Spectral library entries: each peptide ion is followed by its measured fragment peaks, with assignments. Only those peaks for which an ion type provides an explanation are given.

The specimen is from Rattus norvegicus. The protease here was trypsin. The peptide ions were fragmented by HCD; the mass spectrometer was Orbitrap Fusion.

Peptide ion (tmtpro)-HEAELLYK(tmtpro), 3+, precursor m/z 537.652
m/z: 136.076, intensity: 0.20, label: imm. Y
m/z: 183.077, intensity: 0.04, label: EA-H2O internal
m/z: 201.087, intensity: 0.11, label: EA internal
m/z: 215.139, intensity: 0.03, label: EL-CO internal
m/z: 221.640, intensity: 0.31, label: b1 2+
m/z: 243.134, intensity: 0.06, label: EL internal
m/z: 277.156, intensity: 0.11, label: b2-H2O 2+
m/z: 286.161, intensity: 0.86, label: b2 2+
m/z: 305.214, intensity: 0.18, label: intact tag
m/z: 312.674, intensity: 0.04, label: b3-H2O 2+
m/z: 314.170, intensity: 0.04, label: AEL internal
m/z: 321.680, intensity: 0.93, label: b3 2+
m/z: 377.196, intensity: 0.07, label: b4-H2O 2+
m/z: 386.201, intensity: 1.00, label: b4 2+
m/z: 414.278, intensity: 0.14, label: a1
m/z: 433.738, intensity: 0.03, label: b5-H2O 2+
m/z: 442.273, intensity: 0.59, label: b1
m/z: 442.743, intensity: 0.12, label: b5 2+
m/z: 451.320, intensity: 0.58, label: y1
m/z: 543.321, intensity: 0.03, label: a2
m/z: 571.316, intensity: 0.22, label: b2
m/z: 614.383, intensity: 0.54, label: y2
m/z: 642.353, intensity: 0.15, label: b3
m/z: 727.467, intensity: 0.13, label: y3
m/z: 743.399, intensity: 0.05, label: a4
m/z: 771.395, intensity: 0.26, label: b4
m/z: 884.477, intensity: 0.05, label: b5
Estimated confidence: 99%

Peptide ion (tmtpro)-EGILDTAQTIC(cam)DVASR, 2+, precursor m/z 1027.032
m/z: 158.092, intensity: 0.08, label: y1-NH3
m/z: 175.119, intensity: 0.19, label: y1
m/z: 230.113, intensity: 0.04, label: QT internal
m/z: 245.124, intensity: 0.10, label: y2-NH3
m/z: 262.151, intensity: 0.04, label: y2
m/z: 276.064, intensity: 0.11, label: C(cam)D internal
m/z: 305.214, intensity: 0.14, label: intact tag
m/z: 333.188, intensity: 0.11, label: y3
m/z: 375.133, intensity: 0.10, label: C(cam)DV internal
m/z: 401.203, intensity: 0.06, label: LDTA internal
m/z: 406.262, intensity: 0.18, label: a1
m/z: 414.245, intensity: 0.06, label: y4-H2O
m/z: 415.230, intensity: 0.04, label: y4-NH3
m/z: 432.256, intensity: 1.00, label: y4
m/z: 434.257, intensity: 0.38, label: b1
m/z: 446.170, intensity: 0.04, label: C(cam)DVA internal
m/z: 491.278, intensity: 0.37, label: b2
m/z: 530.257, intensity: 0.04, label: y5-NH3
m/z: 547.283, intensity: 0.08, label: y5
m/z: 576.367, intensity: 0.27, label: a3
m/z: 604.362, intensity: 0.34, label: b3
m/z: 690.287, intensity: 0.04, label: y6-NH3
m/z: 707.313, intensity: 0.07, label: y6
m/z: 717.446, intensity: 0.16, label: b4
m/z: 820.396, intensity: 0.06, label: y7
m/z: 832.473, intensity: 0.31, label: b5
m/z: 903.438, intensity: 0.04, label: y8-H2O
m/z: 915.508, intensity: 0.06, label: b6-H2O
m/z: 921.445, intensity: 0.07, label: y8
m/z: 933.519, intensity: 0.08, label: b6
m/z: 986.545, intensity: 0.05, label: b7-H2O
m/z: 1004.559, intensity: 0.09, label: b7
m/z: 1049.504, intensity: 0.04, label: y9
m/z: 1120.542, intensity: 0.12, label: y10
m/z: 1132.614, intensity: 0.08, label: b8
m/z: 1203.577, intensity: 0.05, label: y11-H2O
m/z: 1215.654, intensity: 0.04, label: b9-H2O
m/z: 1221.587, intensity: 0.61, label: y11
m/z: 1233.663, intensity: 0.04, label: b9
m/z: 1336.617, intensity: 0.11, label: y12
m/z: 1449.694, intensity: 0.09, label: y13
m/z: 1619.804, intensity: 0.18, label: y15
Estimated confidence: 99%

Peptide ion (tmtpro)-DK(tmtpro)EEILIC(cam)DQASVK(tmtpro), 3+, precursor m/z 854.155
m/z: 244.093, intensity: 0.09, label: DQ internal
m/z: 305.214, intensity: 0.25, label: intact tag
m/z: 420.241, intensity: 0.21, label: b1
m/z: 451.319, intensity: 1.00, label: y1
m/z: 550.389, intensity: 0.21, label: y2
m/z: 555.818, intensity: 0.51, label: b4 2+
m/z: 612.359, intensity: 0.33, label: b5 2+
m/z: 637.420, intensity: 0.32, label: y3
m/z: 668.901, intensity: 0.37, label: b6 2+
m/z: 708.457, intensity: 0.18, label: y4
m/z: 725.443, intensity: 0.06, label: b7 2+
m/z: 819.490, intensity: 0.09, label: y5-NH3
m/z: 862.973, intensity: 0.05, label: b9 2+
m/z: 951.543, intensity: 0.05, label: y6
m/z: 1110.625, intensity: 0.11, label: b4
m/z: 1111.571, intensity: 0.07, label: y7
Estimated confidence: 99%